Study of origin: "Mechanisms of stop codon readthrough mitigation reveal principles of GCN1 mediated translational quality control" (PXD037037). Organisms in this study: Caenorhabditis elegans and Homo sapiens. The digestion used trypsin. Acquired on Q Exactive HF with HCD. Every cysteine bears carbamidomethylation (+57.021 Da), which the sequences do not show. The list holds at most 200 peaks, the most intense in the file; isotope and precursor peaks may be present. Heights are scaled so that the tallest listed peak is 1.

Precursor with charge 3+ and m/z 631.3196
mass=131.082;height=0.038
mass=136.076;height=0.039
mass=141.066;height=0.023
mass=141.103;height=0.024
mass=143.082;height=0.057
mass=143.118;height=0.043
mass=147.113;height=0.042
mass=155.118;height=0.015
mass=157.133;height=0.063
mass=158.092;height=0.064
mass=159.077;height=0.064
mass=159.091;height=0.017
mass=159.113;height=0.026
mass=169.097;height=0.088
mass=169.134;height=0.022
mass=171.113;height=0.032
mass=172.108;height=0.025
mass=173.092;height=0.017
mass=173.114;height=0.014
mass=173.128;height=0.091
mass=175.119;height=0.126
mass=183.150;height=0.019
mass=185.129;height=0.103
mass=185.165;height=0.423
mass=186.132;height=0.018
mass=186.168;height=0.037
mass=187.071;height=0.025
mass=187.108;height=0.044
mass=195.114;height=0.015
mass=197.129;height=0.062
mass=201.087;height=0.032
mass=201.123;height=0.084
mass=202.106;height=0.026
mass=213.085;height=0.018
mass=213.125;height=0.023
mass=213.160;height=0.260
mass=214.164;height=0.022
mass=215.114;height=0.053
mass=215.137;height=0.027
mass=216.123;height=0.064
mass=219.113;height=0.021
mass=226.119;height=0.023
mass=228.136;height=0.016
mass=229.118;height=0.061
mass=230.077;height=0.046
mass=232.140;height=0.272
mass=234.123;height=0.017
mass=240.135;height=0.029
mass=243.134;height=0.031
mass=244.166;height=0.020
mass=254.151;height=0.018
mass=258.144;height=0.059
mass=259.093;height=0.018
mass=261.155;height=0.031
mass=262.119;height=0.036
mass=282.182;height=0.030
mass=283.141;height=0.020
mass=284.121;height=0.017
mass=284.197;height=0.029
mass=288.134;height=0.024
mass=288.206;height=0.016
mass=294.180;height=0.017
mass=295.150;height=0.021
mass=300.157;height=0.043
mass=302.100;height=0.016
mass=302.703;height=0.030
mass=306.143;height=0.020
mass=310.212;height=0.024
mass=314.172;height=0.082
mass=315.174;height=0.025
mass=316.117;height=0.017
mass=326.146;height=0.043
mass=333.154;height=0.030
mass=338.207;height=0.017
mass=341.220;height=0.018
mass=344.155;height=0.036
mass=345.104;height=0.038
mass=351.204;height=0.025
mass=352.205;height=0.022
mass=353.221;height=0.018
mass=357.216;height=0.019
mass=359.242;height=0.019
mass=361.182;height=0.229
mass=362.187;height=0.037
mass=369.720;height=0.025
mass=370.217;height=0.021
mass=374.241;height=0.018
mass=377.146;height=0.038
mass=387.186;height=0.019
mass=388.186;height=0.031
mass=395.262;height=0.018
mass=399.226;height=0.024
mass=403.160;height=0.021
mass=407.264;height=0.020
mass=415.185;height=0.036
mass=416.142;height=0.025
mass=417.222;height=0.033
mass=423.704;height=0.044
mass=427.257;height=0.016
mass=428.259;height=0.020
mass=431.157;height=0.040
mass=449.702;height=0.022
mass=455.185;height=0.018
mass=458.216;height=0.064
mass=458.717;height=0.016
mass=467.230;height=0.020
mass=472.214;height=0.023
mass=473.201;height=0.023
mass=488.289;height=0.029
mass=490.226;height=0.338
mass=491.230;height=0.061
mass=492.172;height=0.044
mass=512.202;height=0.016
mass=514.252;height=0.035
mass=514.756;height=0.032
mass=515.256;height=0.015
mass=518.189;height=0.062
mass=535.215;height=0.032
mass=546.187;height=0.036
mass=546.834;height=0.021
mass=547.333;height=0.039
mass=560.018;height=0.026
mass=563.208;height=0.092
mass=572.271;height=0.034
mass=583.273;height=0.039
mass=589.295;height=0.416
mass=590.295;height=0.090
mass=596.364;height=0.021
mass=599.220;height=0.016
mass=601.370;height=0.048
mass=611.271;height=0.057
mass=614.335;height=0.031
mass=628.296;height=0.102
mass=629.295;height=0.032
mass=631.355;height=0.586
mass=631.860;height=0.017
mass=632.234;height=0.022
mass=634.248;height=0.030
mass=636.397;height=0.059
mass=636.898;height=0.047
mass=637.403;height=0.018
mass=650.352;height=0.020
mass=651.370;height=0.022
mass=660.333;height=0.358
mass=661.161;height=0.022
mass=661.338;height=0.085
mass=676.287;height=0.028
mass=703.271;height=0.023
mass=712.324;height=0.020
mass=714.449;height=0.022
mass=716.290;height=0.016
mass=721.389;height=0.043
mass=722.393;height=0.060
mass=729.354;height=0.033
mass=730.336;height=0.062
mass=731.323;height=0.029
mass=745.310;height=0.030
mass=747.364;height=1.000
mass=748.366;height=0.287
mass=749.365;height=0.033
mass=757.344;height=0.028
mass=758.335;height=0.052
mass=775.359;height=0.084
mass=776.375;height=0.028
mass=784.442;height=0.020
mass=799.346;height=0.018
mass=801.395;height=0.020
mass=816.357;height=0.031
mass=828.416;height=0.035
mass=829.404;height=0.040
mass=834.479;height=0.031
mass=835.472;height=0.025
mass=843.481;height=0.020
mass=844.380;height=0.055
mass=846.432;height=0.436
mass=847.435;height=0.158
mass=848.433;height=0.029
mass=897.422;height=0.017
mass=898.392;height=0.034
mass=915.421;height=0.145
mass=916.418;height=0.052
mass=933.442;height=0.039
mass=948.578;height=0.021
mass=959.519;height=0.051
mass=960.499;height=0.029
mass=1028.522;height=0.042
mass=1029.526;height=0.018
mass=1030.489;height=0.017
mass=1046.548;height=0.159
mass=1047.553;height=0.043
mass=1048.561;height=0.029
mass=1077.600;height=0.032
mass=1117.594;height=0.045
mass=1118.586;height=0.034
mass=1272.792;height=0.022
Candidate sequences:
#1 VLADDNFASIVSAVEEGR (confidence 0.99)
Modified residues: none; Calculated mass: 1890.9323 Da; Precursor mass error: +2.5 ppm; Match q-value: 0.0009; Protein: Calcium-transporting ATPase (sca-1, G5EEK8); Position in protein: 735-752; Taxon: Caenorhabditis elegans; Residues the ladder does not order: V1-L2
Labelled peaks: {"747.364": "y7", "846.432": "y8", "185.165": "a2", "589.295": "y5", "660.333": "y6", "490.226": "y4", "748.366": "y7 isotope", "232.140": "y2", "213.160": "b2", "361.182": "y3", "1046.548": "y10", "847.435": "y8 isotope", "915.421": "b9-H2O", "175.119": "y1", "185.129": "internal LA", "628.296": "b6", "173.128": "internal SI-CO", "590.295": "y5 isotope", "169.097": "internal VS-H2O", "661.338": "y6 isotope", "201.123": "internal SI", "775.359": "b7", "158.092": "y1-NH3", "159.077": "internal AS", "157.133": "internal LA-CO", "730.336": "y7-NH3", "229.118": "internal VE", "491.230": "y4 isotope", "258.144": "internal VSA", "611.271": "b6-NH3", "215.114": "y2-NH3", "758.335": "b7-NH3", "916.418": "b9-H2O isotope", "959.519": "y9", "230.077": "internal DN", "1117.594": "y11", "492.172": "internal DDNF", "187.108": "internal VS", "300.157": "internal LAD", "1047.553": "y10 isotope", "143.118": "internal AV-CO", "829.404": "y8-NH3", "131.082": "internal AS-CO", "377.146": "internal DNF", "345.104": "internal DDN", "186.168": "a2 isotope", "362.187": "y3 isotope", "262.119": "internal NF", "415.185": "internal LADD", "344.155": "y3-NH3", "828.416": "y8-H2O", "514.252": "b5", "572.271": "y5-NH3", "729.354": "y7-H2O", "749.365": "y7 2nd isotope", "629.295": "b6 isotope", "171.113": "internal AV", "333.154": "internal NFA", "1048.561": "y10 2nd isotope", "240.135": "internal VSA-H2O", "848.433": "y8 2nd isotope", "284.197": "b3", "159.113": "internal VS-CO", "187.071": "internal AD", "416.142": "internal ADDN", "399.226": "b4", "288.134": "internal FAS-H2O", "141.066": "internal AS-H2O", "472.214": "y4-H2O", "473.201": "y4-NH3", "214.164": "b2 isotope", "295.150": "y5^2+", "219.113": "internal FA", "306.143": "internal FAS", "357.216": "internal VSAV", "387.186": "internal SAVE", "259.093": "internal EE", "186.132": "internal LA isotope", "316.117": "internal EEG", "234.123": "internal NF-CO", "302.100": "internal ADD", "515.256": "b5 isotope"}